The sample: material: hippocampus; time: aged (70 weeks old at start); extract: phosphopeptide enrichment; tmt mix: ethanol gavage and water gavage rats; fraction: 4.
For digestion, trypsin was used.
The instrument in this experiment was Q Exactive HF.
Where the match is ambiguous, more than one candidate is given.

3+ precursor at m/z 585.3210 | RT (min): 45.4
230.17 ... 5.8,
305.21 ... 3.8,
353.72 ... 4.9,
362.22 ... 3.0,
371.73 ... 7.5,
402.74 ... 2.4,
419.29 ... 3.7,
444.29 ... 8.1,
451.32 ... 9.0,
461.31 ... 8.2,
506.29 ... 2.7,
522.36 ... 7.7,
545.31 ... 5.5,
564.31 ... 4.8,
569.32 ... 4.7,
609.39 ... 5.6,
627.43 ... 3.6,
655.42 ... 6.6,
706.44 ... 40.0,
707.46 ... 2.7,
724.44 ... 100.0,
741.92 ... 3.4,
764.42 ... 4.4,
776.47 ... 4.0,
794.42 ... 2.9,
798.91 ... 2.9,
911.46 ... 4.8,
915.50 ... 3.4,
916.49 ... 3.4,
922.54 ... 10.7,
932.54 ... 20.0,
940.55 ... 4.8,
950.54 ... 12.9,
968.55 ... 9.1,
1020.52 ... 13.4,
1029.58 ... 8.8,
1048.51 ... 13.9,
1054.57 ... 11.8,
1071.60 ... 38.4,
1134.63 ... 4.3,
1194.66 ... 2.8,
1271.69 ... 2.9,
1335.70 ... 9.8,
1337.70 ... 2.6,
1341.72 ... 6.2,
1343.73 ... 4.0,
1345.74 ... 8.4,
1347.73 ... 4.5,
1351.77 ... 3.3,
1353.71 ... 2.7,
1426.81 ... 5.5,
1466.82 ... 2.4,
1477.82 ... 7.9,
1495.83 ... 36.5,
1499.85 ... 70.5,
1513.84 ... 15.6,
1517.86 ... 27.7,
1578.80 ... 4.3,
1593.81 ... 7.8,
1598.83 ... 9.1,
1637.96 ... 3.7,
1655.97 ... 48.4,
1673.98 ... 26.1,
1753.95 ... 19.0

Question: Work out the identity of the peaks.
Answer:
451.32 → y1
522.36 → y2
609.39 → y3
706.44 → y4
353.72 → y4(2+)
932.54 → y6
461.31 → b1
655.42 → b3
1048.51 → b6
724.44 → b4-H3PO4
950.54 → b6-H3PO4
1134.63 → b8-H3PO4
627.43 → a3
1020.52 → a6
1753.95 → precursor
305.21 → tag ion

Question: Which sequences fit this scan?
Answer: [TMTpro]-RPPS[Phospho]PEPSAK[TMTpro] [99%]